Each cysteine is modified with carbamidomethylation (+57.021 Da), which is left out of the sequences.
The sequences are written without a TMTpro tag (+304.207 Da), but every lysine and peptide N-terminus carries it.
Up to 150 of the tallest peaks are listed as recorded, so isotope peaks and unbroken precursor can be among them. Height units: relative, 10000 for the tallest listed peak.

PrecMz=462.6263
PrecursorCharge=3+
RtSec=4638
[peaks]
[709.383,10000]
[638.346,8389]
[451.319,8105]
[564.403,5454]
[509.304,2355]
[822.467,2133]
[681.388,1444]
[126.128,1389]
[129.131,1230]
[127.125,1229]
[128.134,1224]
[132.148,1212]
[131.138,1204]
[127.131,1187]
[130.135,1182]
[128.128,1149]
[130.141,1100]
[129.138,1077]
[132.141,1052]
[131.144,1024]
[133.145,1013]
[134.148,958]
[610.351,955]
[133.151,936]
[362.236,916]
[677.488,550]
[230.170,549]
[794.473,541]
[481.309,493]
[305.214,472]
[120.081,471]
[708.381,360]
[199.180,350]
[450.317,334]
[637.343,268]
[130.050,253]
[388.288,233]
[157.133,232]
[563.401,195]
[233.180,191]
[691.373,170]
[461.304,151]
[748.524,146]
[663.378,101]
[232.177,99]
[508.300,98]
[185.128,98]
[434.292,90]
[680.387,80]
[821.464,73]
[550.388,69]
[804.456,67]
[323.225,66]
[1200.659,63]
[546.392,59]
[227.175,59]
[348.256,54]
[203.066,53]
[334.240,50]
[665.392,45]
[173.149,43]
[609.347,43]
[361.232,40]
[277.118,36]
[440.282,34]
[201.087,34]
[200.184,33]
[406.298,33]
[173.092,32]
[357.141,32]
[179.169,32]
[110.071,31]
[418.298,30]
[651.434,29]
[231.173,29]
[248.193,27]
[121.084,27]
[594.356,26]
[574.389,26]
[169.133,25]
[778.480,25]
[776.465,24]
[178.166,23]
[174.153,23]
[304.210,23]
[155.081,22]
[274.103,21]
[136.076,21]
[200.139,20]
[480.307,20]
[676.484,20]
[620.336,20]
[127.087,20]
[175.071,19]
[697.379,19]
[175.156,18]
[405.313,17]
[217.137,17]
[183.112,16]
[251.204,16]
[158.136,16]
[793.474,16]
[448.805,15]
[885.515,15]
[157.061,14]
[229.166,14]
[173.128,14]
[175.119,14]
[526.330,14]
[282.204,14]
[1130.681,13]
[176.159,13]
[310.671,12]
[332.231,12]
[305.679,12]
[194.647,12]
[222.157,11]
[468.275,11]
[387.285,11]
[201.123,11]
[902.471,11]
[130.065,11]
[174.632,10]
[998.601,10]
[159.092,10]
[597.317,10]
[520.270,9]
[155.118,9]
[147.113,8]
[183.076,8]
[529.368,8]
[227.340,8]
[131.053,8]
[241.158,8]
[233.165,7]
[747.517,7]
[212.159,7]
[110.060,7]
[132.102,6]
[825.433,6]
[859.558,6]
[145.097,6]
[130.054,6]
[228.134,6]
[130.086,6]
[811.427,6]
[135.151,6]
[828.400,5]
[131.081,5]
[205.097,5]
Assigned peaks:
y1: 451.319
y2: 564.403
y3: 677.488
y4: 748.524
b1: 362.236
b2: 509.304
b3: 638.346
b4: 709.383
b5: 822.467
y1-NH3: 434.292
y2-H2O: 546.392
y5-H2O: 859.558
b3-H2O: 620.336
b4-H2O: 691.373
b5-H2O: 804.456
a1: 334.240
a2: 481.309
a3: 610.351
a4: 681.388
a5: 794.473
int(AL-CO): 157.133
int(EA-CO): 173.092
int(EA-H2O): 183.076
int(AL): 185.128
int(LL-CO): 199.180
int(EA): 201.087
int(LL): 227.175
int(FE): 277.118
immonium F: 120.081
tag ion: 305.214
reporter ion: 126.128
reporter ion: 127.125
reporter ion: 127.131
reporter ion: 128.128
reporter ion: 128.134
reporter ion: 129.131
reporter ion: 129.138
reporter ion: 130.135
reporter ion: 130.141
reporter ion: 131.138
reporter ion: 131.144
reporter ion: 132.141
reporter ion: 132.148
reporter ion: 133.145
reporter ion: 133.151
reporter ion: 134.148
reporter ion: 135.151
immonium F iso1: 121.084
int(AL-CO) iso1: 158.136
int(LL-CO) iso1: 200.184
Candidates, best first: {"GFEALLK": "99%"}
Modified residues: only the fixed ones
Formula: C53[13C]14H110N10[15N]4O16
Intensity explained: 93%
Neutral mass: 1384.857 Da
Residues the ladder does not order: none

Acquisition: The sample was prepared from Rattus norvegicus. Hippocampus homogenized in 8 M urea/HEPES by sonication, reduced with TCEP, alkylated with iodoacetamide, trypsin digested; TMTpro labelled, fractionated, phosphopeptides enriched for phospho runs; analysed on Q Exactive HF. Sample details: material: hippocampus; time: young adult (8 weeks old at start); tmt mix: ethanol gavage and water gavage rats; fraction: 14. Proteolysis: trypsin. Instrument of acquisition: Q Exactive HF.